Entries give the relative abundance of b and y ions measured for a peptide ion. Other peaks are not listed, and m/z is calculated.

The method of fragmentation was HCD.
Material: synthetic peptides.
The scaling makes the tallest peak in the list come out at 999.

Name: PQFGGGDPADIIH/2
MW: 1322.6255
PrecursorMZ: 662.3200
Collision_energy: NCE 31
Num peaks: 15
156.077 999 y1
226.119 549 b2
269.161 150 y2
373.187 80 b3
382.245 60 y3
430.208 20 b4
497.272 30 y4
659.278 160 b7
665.362 310 y6
894.432 40 y9
942.395 100 b10
951.453 140 y10
1055.479 50 b11
1098.521 240 y11
1168.563 40 b12

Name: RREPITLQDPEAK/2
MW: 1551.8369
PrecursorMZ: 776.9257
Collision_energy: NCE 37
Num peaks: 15
147.113 30 y1
218.150 140 y2
313.210 70 b2
347.193 20 y3
377.222 10 b6++
433.764 20 b7++
444.245 300 y4
497.793 60 b8++
555.307 999 b9++
559.272 10 y5
668.354 80 b11++
866.521 10 b7
994.579 20 b8
1109.606 80 b9
1111.599 10 y10

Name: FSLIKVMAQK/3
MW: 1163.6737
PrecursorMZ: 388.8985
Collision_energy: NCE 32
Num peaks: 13
147.113 999 y1
235.108 240 b2
275.171 120 y2
295.189 70 b5++
346.208 410 y3
352.710 250 y6++
409.252 220 y7++
465.794 70 y8++
477.249 490 y4
509.310 150 y9++
576.317 789 y5
704.412 739 y6
817.496 280 y7

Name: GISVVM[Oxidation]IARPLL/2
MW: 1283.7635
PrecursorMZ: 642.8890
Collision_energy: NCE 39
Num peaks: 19
132.102 59 y1
171.113 999 b2
245.186 162 y2
258.145 881 b3
342.239 543 y3
357.213 162 b4
415.252 59 y7++
456.282 88 b5
464.786 44 y8++
498.340 441 y4
569.377 970 y5
603.317 15 b6
682.461 940 y6
716.401 29 b7
829.496 558 y7
928.565 411 y8
943.539 59 b9
1027.633 73 y9
1114.665 103 y10